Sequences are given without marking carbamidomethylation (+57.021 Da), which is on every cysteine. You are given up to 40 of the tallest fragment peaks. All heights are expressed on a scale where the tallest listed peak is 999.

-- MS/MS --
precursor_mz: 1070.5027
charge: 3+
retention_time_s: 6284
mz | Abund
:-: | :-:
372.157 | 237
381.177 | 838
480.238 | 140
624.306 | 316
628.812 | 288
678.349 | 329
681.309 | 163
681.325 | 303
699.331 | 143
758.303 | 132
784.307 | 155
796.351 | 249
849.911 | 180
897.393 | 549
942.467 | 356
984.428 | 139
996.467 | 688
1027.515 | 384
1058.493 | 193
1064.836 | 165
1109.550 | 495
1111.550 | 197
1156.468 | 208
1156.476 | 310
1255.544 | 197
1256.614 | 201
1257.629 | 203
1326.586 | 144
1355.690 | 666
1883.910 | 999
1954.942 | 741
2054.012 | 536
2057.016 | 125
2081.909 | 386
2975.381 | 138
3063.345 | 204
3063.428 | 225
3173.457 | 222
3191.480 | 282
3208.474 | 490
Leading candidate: NQEPEDALVLFVEDVNAAVDGSTDGGSVFSQ
Probability: 99%
Alternative assignments: n/a
Calculated monoisotopic mass: 3208.4684 Da
Error: +5.6 ppm
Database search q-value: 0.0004
Neutral mass: 3208.486 Da
Peptide ends: one end was not made by the enzyme
Order not shown by the fragments: N1-E3, P4-A7, E13-A17, D20-G21, S22-T23, G26-V28, F29-S30
Interpreted peaks: y3 at 381.18, y6 at 624.31, y7 at 681.33, y8 at 796.35, y10 at 984.43, y12 at 1156.48, y13 at 1255.54, y14 at 1326.59, b3 at 372.16, b7 at 784.31, b8 at 897.39, b9 at 996.47, b10 at 1109.55, b11 at 1256.61, b12 at 1355.69, b17 at 1883.91, b18 at 1954.94, b19 at 2054.01, b30 at 3063.43, precursor-NH3^3+ at 1064.84

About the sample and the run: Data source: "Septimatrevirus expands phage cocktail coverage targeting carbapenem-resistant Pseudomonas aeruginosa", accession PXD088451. Proteolysis was carried out with trypsin. Tandem mass spectra were obtained on timsTOF HT.